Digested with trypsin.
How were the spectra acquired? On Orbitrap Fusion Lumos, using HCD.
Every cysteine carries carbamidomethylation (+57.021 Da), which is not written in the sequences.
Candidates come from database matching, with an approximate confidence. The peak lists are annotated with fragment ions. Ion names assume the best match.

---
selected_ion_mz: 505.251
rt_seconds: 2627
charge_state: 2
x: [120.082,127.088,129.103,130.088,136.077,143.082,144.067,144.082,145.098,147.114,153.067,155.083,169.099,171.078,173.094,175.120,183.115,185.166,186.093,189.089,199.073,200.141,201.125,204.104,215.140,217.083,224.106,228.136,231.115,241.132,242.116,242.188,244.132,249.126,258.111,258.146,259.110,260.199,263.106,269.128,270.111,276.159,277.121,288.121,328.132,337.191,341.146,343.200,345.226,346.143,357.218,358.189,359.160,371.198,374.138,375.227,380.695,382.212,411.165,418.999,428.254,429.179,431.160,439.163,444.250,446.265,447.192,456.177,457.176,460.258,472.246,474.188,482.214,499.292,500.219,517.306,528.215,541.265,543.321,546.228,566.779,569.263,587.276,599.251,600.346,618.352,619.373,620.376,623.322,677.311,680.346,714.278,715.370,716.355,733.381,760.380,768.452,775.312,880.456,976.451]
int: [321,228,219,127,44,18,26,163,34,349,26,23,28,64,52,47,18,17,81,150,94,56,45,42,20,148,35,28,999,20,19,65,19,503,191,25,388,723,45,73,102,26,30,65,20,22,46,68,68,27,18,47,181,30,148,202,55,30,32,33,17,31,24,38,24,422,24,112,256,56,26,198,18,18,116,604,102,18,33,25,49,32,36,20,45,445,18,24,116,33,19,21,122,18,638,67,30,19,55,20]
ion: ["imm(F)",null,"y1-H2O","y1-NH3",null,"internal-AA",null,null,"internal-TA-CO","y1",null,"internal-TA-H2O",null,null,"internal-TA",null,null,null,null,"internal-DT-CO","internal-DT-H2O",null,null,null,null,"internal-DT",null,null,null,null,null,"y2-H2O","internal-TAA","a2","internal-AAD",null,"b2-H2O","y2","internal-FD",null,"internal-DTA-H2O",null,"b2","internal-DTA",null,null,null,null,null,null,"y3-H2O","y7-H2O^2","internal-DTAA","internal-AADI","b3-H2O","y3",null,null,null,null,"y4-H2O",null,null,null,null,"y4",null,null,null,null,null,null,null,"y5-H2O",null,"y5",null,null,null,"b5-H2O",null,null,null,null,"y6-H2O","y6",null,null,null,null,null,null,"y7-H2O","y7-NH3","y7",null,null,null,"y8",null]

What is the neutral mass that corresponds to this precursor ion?
It is 1008.487 Da, since (m/z − 1.00728) × 2 gives that value.

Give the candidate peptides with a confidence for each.
EFDTAADIK, firm, 99%